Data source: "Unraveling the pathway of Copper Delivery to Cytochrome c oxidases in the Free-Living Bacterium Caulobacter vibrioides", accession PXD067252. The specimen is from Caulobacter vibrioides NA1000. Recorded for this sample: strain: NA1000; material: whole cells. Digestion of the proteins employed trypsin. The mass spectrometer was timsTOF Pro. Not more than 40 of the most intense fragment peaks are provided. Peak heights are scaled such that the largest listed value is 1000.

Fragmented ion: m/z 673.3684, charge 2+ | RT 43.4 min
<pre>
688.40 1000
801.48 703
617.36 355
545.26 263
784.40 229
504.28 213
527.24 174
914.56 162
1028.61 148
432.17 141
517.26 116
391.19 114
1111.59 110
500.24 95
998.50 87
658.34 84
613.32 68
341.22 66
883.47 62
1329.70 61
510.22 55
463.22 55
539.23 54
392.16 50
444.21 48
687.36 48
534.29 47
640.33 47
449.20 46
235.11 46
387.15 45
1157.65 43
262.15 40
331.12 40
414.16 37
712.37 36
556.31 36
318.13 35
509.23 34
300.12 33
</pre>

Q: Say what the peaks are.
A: 262.15: y2, 300.12: b3-H2O, 318.13: b3, 331.12: internal SEN, 341.22: internal NLI, 391.19: y3, 414.16: b4-H2O, 432.17: b4, 444.21: internal SENL, 504.28: y4, 517.26: a5, 545.26: b5, 617.36: y5, 640.33: b6-H2O, 658.34: b6, 688.40: y6, 801.48: y7, 914.56: y8, 1028.61: y9, 1157.65: y10

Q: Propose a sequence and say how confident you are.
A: {"TSENLIALLESR": 0.99}